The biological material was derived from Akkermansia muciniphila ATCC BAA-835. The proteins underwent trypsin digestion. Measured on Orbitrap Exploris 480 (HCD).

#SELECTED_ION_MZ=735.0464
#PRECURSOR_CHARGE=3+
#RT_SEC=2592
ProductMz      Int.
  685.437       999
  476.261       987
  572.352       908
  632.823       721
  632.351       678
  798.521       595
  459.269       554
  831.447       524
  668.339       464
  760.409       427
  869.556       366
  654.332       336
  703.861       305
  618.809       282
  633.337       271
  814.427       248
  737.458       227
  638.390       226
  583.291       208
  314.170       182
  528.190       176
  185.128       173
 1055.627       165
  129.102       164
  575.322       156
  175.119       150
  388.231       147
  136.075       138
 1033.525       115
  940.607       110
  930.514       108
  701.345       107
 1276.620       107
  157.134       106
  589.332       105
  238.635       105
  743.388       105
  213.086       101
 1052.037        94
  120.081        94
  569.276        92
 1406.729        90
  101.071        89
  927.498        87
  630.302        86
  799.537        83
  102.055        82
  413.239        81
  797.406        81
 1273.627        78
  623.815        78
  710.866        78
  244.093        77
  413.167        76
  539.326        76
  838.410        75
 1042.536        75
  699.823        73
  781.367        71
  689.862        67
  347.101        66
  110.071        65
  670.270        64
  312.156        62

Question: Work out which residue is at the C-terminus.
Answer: R (arginine).

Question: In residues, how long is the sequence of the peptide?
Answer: 21 amino acid residues.

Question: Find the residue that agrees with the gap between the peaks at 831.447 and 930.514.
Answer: It works out to 99.067, which fits valine (V) (residue mass 99.068).

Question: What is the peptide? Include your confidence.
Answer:
1) LAEVSSNIIDQCVAQGVPFGR | 0.99

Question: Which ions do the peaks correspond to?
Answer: [(101.071, "immonium Q"), (102.055, "immonium E"), (120.081, "immonium F"), (157.134, "a2+"), (175.119, "y1+"), (185.128, "b2+"), (238.635, "y4++"), (314.170, "b3+"), (347.101, "internal DQC"), (413.239, "b4+"), (476.261, "y4+"), (632.351, "y6+"), (701.345, "b7+"), (743.388, "y7-NH3+"), (760.409, "y7+"), (797.406, "b8-NH3+"), (814.427, "b8+"), (831.447, "y8+"), (930.514, "y9+"), (1033.525, "y10+"), (1042.536, "b10+"), (1276.620, "y12+")]
Likely interfering peptide: VPDVKVVPDAEDAALLLANVR/3 at m/z 735.42, with b3+ 312.156, y3+ 388.231, y4+ 459.269, y5+ 572.352, b6+ 638.390, y6+ 685.437, b7+ 737.458, y7+ 798.521, y8+ 869.556